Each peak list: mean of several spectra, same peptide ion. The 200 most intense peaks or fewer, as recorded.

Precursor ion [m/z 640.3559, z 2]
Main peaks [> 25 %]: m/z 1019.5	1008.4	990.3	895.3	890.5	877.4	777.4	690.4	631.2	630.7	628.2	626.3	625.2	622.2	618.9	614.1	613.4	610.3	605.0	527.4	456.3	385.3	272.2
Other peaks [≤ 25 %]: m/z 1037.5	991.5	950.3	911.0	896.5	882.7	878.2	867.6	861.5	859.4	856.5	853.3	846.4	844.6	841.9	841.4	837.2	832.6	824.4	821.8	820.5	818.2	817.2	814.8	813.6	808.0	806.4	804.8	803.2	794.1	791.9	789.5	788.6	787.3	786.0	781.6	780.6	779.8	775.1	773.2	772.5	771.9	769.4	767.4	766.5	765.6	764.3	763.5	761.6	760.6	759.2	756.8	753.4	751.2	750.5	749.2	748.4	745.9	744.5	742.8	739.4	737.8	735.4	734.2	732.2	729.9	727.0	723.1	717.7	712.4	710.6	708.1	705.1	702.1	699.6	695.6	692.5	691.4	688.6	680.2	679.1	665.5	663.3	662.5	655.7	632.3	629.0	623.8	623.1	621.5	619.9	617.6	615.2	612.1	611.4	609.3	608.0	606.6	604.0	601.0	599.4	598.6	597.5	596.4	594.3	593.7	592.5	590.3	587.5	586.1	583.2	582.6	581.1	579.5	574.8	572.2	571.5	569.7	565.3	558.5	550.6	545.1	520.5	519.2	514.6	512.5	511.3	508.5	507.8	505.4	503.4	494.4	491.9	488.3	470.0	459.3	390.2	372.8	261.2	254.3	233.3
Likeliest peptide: LFELSYAALPR - 0.99
PTMs: none
Molecular formula: C61H94N14O16
Calculated mass: 1278.6972 Da
Taxon: Schizosaccharomyces pombe
Assignments:
261.2: b2
272.2: y2
385.3: y3
390.2: b3
456.3: y4
527.4: y5
590.3: b5
631.2: parent-H2O^2+
690.4: y6
691.4: y6 isotope
753.4: b6
777.4: y7
806.4: b7-H2O
824.4: b7
877.4: b8-H2O
890.5: y8
895.3: b8
1008.4: b9
1019.5: y9

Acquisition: Sample: Schizosaccharomyces pombe. Precursors were fragmented using CID. Expect fragment mass errors of up to 0.5 m/z.